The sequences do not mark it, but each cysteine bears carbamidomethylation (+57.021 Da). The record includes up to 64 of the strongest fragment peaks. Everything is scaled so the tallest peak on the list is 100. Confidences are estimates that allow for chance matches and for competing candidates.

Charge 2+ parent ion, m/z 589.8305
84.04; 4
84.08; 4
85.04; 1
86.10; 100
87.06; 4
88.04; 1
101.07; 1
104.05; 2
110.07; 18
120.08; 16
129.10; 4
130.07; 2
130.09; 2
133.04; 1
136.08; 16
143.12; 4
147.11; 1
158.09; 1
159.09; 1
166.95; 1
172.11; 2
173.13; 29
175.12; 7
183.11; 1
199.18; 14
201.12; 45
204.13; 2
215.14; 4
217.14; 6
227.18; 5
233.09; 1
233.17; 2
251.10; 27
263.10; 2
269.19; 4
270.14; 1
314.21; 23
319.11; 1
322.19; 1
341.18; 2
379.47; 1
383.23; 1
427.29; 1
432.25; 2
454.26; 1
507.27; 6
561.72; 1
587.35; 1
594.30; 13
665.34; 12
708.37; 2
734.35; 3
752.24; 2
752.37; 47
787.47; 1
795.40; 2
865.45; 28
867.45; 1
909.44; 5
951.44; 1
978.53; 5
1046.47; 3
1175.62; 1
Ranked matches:
* SLIISASGGAFR (prob. 99%)
Modifications: none | Molecular formula: C52H87N15O16 | Explained intensity: 71% | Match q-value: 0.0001 | Protein match: 1-deoxy-D-xylulose 5-phosphate reductoisomerase (dxr, P56139) | Protein's organism: Helicobacter pylori | Observed mass: 1177.646 Da
Ion assignments: imm L/I at 86.10, y8 at 752.37, b2 at 201.12, a2 at 173.13, y9 at 865.45, b3 at 314.21, imm F at 120.08, internal-LI-CO at 199.18, y6 at 594.30, y7 at 665.34, y1 at 175.12, y5 at 507.27, y10 at 978.53, internal-LI at 227.18, y8-H2O at 734.35, b4 at 427.29, b2-H2O at 183.11, y2 at 322.19, y1-NH3 at 158.09

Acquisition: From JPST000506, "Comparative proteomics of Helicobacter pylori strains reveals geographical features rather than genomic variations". The sample: organism: Helicobacter pylori. Enzymatic digestion was performed using trypsin.